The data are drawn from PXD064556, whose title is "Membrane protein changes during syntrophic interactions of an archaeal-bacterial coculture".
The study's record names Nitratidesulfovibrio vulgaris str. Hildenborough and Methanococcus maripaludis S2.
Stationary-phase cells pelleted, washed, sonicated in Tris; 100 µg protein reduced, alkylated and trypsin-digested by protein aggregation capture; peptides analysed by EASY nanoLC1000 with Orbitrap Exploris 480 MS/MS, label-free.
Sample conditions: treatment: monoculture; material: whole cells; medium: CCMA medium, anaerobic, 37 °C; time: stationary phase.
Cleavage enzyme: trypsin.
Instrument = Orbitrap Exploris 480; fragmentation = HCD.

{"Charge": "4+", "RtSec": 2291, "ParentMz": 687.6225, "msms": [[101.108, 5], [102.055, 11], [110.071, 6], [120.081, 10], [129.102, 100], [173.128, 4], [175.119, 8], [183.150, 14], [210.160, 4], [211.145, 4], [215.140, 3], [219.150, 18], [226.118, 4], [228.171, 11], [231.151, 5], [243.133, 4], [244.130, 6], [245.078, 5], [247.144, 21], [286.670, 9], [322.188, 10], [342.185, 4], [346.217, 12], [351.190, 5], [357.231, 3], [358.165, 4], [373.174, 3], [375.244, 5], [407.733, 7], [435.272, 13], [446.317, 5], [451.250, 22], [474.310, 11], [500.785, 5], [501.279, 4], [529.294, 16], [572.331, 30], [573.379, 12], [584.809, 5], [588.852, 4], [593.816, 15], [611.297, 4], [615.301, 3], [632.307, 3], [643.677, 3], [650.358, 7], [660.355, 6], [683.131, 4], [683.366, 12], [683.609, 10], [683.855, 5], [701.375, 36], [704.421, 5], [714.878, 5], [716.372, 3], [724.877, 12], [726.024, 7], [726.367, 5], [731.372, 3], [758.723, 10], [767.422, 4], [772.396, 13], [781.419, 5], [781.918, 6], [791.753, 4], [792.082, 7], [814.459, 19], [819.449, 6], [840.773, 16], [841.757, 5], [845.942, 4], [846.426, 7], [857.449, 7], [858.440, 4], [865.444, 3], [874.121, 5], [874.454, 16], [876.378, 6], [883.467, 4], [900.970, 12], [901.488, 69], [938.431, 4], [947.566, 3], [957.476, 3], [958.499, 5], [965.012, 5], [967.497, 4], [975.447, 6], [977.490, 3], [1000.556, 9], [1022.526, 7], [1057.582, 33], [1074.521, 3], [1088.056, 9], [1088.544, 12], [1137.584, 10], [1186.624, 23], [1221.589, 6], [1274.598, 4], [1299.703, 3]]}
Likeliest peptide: KVFVVMDKSGIDEIEGVSIEHLFR - near certain, 99%
Mods: none; Monoisotopic mass: 2746.4364 Da; Intensity explained: 73%; Protein: Transcriptional regulator GfcR (gfcR, Q6M139); Residues: 174-197; Precursor neutral mass: 2746.461 Da
Fragment annotation: 175.119 y1 +R, 322.188 y2 +F, 435.272 y3 +L, 572.331 y4 +H, 286.670 y4++, 701.375 y5 +E, 351.190 y5++, 814.459 y6 +I, 407.733 y6++, 901.488 y7 +S, 451.250 y7++, 1000.556 y8 +V, 500.785 y8++, 1057.582 y9 +G, 529.294 y9++, 1186.624 y10 +E, 593.816 y10++, 1299.703 y11 +I, 650.358 y11++, 714.878 y12++ +E, 772.396 y13++ +D, 857.449 y15++ +GI, 900.970 y16++ +S, 965.012 y17++ +K, 643.677 y17+++, 1022.526 y18++ +D, 1088.056 y19++ +M, 1137.584 y20++ +V, 758.723 y20+++, 791.753 y21+++ +V, 840.773 y22+++ +F, 228.171 b2 +KV, 375.244 b3 +F, 474.310 b4 +V, 573.379 b5 +V, 704.421 b6 +M, 819.449 b7 +D, 660.355 b12++, 724.877 b13++ +E, 781.419 b14++ +I, 845.942 b15++ +E, 874.454 b16++ +G, 967.497 b18++ +VS, 858.440 b23+++, 342.185 y5-H2O++, 883.467 y7-H2O, 584.809 y10-H2O++, 210.160 b2-H2O, 211.145 b2-NH3, 357.231 b3-H2O, 716.372 b13-NH3++, 865.444 b16-H2O++, 958.499 b18-H2O++, 101.108 a1, 446.317 a4, 683.366 p-NH3++++, 215.140 internal-EI-CO, 219.150 internal-VF-CO, 243.133 internal-EI, 244.130 internal-DK, 245.078 internal-DE, 247.144 internal-VF, 358.165 internal-IDE, 373.174 internal-SGID, 102.055 imm. E, 110.071 imm. H, 120.081 imm. F, 781.918 b14++ 13C, 792.082 y21+++ 13C